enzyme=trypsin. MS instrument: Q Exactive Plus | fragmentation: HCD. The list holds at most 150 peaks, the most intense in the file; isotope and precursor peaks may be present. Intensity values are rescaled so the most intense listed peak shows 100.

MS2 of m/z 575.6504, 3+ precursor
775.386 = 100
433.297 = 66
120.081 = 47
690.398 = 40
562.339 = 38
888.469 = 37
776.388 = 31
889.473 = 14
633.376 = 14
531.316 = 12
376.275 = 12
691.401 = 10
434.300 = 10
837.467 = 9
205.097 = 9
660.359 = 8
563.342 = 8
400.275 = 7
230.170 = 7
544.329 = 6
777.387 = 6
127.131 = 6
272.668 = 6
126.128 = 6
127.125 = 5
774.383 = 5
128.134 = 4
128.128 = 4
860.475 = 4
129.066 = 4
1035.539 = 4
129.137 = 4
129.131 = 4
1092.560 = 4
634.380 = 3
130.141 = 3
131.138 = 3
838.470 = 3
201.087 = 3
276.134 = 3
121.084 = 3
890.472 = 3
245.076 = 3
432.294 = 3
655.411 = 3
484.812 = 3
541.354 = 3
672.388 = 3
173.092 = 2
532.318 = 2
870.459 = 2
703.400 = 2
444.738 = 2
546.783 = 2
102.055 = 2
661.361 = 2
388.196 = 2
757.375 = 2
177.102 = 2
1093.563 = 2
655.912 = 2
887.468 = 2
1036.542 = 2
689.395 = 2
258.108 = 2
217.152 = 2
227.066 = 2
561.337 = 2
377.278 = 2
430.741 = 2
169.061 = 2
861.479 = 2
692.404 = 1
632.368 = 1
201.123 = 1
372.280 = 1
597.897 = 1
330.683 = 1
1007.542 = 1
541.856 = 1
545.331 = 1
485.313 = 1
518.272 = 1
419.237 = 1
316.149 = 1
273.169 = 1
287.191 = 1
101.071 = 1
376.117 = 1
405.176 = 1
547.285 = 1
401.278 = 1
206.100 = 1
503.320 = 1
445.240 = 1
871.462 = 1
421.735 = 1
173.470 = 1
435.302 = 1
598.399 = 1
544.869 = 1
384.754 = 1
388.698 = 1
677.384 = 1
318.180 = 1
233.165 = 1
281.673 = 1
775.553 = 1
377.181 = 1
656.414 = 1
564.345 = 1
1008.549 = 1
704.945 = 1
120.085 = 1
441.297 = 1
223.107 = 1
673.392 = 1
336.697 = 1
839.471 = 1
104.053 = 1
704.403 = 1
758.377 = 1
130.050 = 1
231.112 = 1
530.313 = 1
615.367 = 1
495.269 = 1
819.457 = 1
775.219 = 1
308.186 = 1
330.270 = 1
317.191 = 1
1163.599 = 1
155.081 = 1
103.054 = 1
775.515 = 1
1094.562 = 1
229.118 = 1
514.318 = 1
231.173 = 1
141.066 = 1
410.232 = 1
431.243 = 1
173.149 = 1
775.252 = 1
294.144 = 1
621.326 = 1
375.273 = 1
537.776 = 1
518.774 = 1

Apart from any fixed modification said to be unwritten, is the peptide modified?
Yes. Present: a TMT 6/10/11-plex tag on the N-terminus and a TMT 6/10/11-plex tag on K12.

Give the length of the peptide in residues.
The peptide is 12 residues long.

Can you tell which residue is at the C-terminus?
The residue is lysine (K).

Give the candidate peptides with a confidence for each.
[TMT6plex]-GLMEDIFGAEGK[TMT6plex]
Reliability: 90%

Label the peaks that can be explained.
101.07 int. GA-CO, 102.06 imm(E), 104.05 imm(M), 120.08 imm(F), 121.08 imm(F) M+1, 126.13 tag reporter, 127.13 tag reporter, 127.13 tag reporter, 128.13 tag reporter, 128.13 tag reporter, 129.07 int. GA, 129.13 tag reporter, 129.14 tag reporter, 130.14 tag reporter, 131.14 tag reporter, 173.09 int. AE-CO, 177.10 int. FG-CO, 201.09 int. AE, 201.12 int. DI-CO, 205.10 int. FG, 206.10 int. FG M+1, 217.15 y2 2+, 227.07 int. ED-H2O, 229.12 int. DI, 230.17 tag ion, 231.17 tag ion M+1, 245.08 int. ED, 258.11 int. GAE, 272.67 y3-H2O 2+, 273.17 y3-H2O 2+ M+1, 276.13 int. FGA, 281.67 y3 2+, 287.19 b1, 308.19 y4-H2O 2+, 317.19 y4 2+, 318.18 int. IFG, 336.70 y5-H2O 2+, 372.28 a2, 376.12 int. MED, 376.28 y1, 377.28 y1 M+1, 400.28 b2, 401.28 b2 M+1, 405.18 int. FGAE, 410.23 y6-H2O 2+, 419.24 y6 2+, 433.30 y2, 434.30 y2 M+1, 435.30 y2 M+2, 503.32 a3, 531.32 b3, 532.32 b3 M+1, 544.33 y3-H2O, 545.33 y3-H2O M+1, 562.34 y3, 563.34 y3 M+1, 564.35 y3 M+2, 615.37 y4-H2O, 632.37 a4, 633.38 y4, 634.38 y4 M+1, 660.36 b4, 661.36 b4 M+1, 672.39 y5-H2O, 673.39 y5-H2O M+1, 690.40 y5, 691.40 y5 M+1, 692.40 y5 M+2, 757.38 b5-H2O, 758.38 b5-H2O M+1, 775.39 b5, 776.39 b5 M+1, 777.39 b5 M+2, 819.46 y6-H2O, 837.47 y6, 838.47 y6 M+1, 839.47 y6 M+2, 860.48 a6, 861.48 a6 M+1, 870.46 b6-H2O, 871.46 b6-H2O M+1, 888.47 b6, 889.47 b6 M+1, 890.47 b6 M+2, 1007.54 a7, 1008.55 a7 M+1, 1035.54 b7, 1036.54 b7 M+1, 1092.56 b8, 1093.56 b8 M+1, 1094.56 b8 M+2, 1163.60 b9

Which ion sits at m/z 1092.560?
At m/z 1092.560: b8, corresponding to the first 8 residues (GLMEDIFG), charge 1+.

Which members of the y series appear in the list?
y1, y2, y3, y4, y5 and y6.

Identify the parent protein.
Uncharacterized protein (CTHT_0063030, G0SEA2, Chaetomium thermophilum), residues 210 to 221.